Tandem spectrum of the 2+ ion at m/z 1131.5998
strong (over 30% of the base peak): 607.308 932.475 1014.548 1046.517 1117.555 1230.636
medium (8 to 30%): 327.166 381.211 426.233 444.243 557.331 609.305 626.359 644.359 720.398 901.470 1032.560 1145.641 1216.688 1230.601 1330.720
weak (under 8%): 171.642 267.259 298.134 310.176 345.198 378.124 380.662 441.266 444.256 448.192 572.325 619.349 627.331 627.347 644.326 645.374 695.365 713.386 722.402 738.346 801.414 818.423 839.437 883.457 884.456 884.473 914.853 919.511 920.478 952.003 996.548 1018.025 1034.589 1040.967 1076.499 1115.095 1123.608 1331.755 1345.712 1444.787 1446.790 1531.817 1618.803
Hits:
1) (+57.02)-SLSVLSSSTIIANPDIPEAYK | 70%
Observed mass: 2261.185 Da
What each peak is:
  607.308 y5
  932.475 y8
  1117.555 y10
  1014.548 b10-H2O
  1230.636 y11
  1046.517 y9
  1145.641 b11
  1216.688 b12
  426.233 b4-H2O
  901.470 b9-H2O
  1330.720 b13
  557.331 b5
  1032.560 b10
  644.359 b6
  626.359 b6-H2O
  444.243 b4
  381.211 y3
  720.398 y6
  327.166 b3-H2O
  310.176 y2
  801.414 y15-NH3^2
  713.386 b7-H2O
  1531.817 y14
  1444.787 y13
  818.423 b8

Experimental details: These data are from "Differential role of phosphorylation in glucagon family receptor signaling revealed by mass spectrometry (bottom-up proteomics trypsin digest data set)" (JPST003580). The origin of the sample is Homo sapiens. Sample details: strain: FreeStyle 293-F; material: cells; treatment: biotinylated GCGR antagonist; dose: 1 µM; time: 10 min. Peptides were produced with trypsin as the protease.